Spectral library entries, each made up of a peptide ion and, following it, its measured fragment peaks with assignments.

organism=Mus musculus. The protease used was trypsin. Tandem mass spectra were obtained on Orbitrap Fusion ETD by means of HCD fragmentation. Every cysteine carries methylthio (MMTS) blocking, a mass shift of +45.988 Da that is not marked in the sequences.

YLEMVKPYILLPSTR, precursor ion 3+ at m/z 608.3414
m/z = 460.252, y = 100, assignment = y4 / m/z = 1059.619, y = 97, assignment = y9 / m/z = 136.076, y = 75, assignment = immonium Y / m/z = 249.160, y = 53, assignment = a2 / m/z = 686.420, y = 35, assignment = y6
m/z = 129.102, y = 33 / m/z = 573.337, y = 30, assignment = y5 / m/z = 277.155, y = 18, assignment = b2 / m/z = 173.585, y = 17 / m/z = 261.090, y = 15, assignment = int EM
m/z = 443.227, y = 13, assignment = y4-NH3 / m/z = 799.507, y = 11, assignment = y7 / m/z = 502.303, y = 11, assignment = int KPYI / m/z = 1137.602, y = 11, assignment = b9 / m/z = 406.198, y = 10, assignment = b3
m/z = 230.630, y = 10, assignment = y4++ / m/z = 374.208, y = 10, assignment = int PYI / m/z = 962.570, y = 10, assignment = y8 / m/z = 261.124, y = 10, assignment = int PY / m/z = 594.361, y = 9, assignment = y10++
m/z = 615.387, y = 9 / m/z = 363.200, y = 9, assignment = y3 / m/z = 175.119, y = 8, assignment = y1 / m/z = 228.171, y = 8, assignment = int VK / m/z = 1024.524, y = 8, assignment = b8
m/z = 774.435, y = 8, assignment = b13++ / m/z = 1187.713, y = 8, assignment = y10 / m/z = 487.292, y = 8, assignment = int PYIL / m/z = 233.096, y = 7, assignment = int EM-CO / m/z = 243.134, y = 7, assignment = int LE
m/z = 773.936, y = 7, assignment = y13++ / m/z = 937.508, y = 7 / m/z = 173.566, y = 6 / m/z = 233.129, y = 6, assignment = int PY-CO / m/z = 1250.683, y = 6, assignment = b10
m/z = 199.180, y = 6, assignment = int IL-CO / m/z = 636.303, y = 6, assignment = b5 / m/z = 537.240, y = 5, assignment = b4 / m/z = 861.454, y = 4, assignment = b7 / m/z = 185.092, y = 4, assignment = int PS
m/z = 203.121, y = 4 / m/z = 728.469, y = 4 / m/z = 442.241, y = 4, assignment = y4-H2O / m/z = 187.144, y = 3 / m/z = 120.080, y = 3
m/z = 974.536, y = 3 / m/z = 670.355, y = 3 / m/z = 215.139, y = 3, assignment = int LE-CO / m/z = 600.380, y = 3, assignment = int PYILL / m/z = 833.462, y = 3, assignment = a7
m/z = 276.167, y = 3, assignment = y2 / m/z = 360.159, y = 3, assignment = int EMV / m/z = 530.812, y = 3, assignment = y9++ iso1 / m/z = 713.350, y = 3 / m/z = 530.308, y = 3, assignment = y9++
m/z = 227.176, y = 3, assignment = int IL / m/z = 556.312, y = 3, assignment = y5-NH3 / m/z = 877.480, y = 3 / m/z = 600.269, y = 2 / m/z = 715.341, y = 2
m/z = 765.427, y = 2, assignment = b13-H2O++ / m/z = 555.316, y = 2 / m/z = 602.267, y = 2 / m/z = 366.176, y = 2
Conf.: 0.99

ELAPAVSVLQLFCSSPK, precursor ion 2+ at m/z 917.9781
m/z = 1254.625, y = 100, assignment = y11 / m/z = 1068.524, y = 65, assignment = y9 / m/z = 169.097, y = 50, assignment = int AP / m/z = 1521.784, y = 43, assignment = y14 / m/z = 837.448, y = 42
m/z = 288.204, y = 39 / m/z = 955.441, y = 37, assignment = y8 / m/z = 268.166, y = 37, assignment = int PAV / m/z = 215.139, y = 36, assignment = a2 / m/z = 1353.691, y = 36, assignment = y12
m/z = 1114.623, y = 33 / m/z = 950.532, y = 33 / m/z = 243.135, y = 30, assignment = b2 / m/z = 714.299, y = 30, assignment = y6 / m/z = 886.501, y = 29
m/z = 1180.605, y = 27 / m/z = 1167.593, y = 27, assignment = y10 / m/z = 136.076, y = 26 / m/z = 827.382, y = 26, assignment = y7 / m/z = 1049.600, y = 26
m/z = 1017.541, y = 24 / m/z = 500.284, y = 21 / m/z = 337.188, y = 21 / m/z = 173.572, y = 21 / m/z = 129.102, y = 20, assignment = y1-H2O
m/z = 244.166, y = 19, assignment = y2 / m/z = 1343.672, y = 19 / m/z = 436.257, y = 19 / m/z = 761.396, y = 18, assignment = y14++ / m/z = 567.229, y = 18, assignment = y5
m/z = 1013.571, y = 18 / m/z = 1227.706, y = 17 / m/z = 157.134, y = 17, assignment = int LA-CO / m/z = 813.460, y = 17 / m/z = 141.102, y = 16, assignment = int AP-CO
m/z = 175.119, y = 15 / m/z = 1424.733, y = 14, assignment = y13 / m/z = 120.081, y = 14, assignment = immonium F / m/z = 1148.667, y = 13 / m/z = 464.252, y = 13, assignment = b5-H2O
m/z = 690.380, y = 13 / m/z = 1570.845, y = 13 / m/z = 331.199, y = 12, assignment = y3 / m/z = 393.215, y = 12, assignment = b4-H2O / m/z = 355.198, y = 12, assignment = int PAVS
m/z = 242.151, y = 11, assignment = int LQ / m/z = 240.135, y = 11, assignment = int APA / m/z = 561.336, y = 11 / m/z = 1472.714, y = 10 / m/z = 201.124, y = 10
m/z = 802.384, y = 9 / m/z = 878.418, y = 9 / m/z = 1219.698, y = 9 / m/z = 454.267, y = 9, assignment = a5 / m/z = 974.517, y = 9
m/z = 938.418, y = 9, assignment = y8-NH3 / m/z = 482.262, y = 9, assignment = b5 / m/z = 185.129, y = 8, assignment = int LA / m/z = 716.396, y = 8 / m/z = 1220.686, y = 8
m/z = 197.129, y = 8 / m/z = 225.124, y = 8, assignment = b2-H2O / m/z = 240.171, y = 8 / m/z = 699.415, y = 8
Conf.: 0.99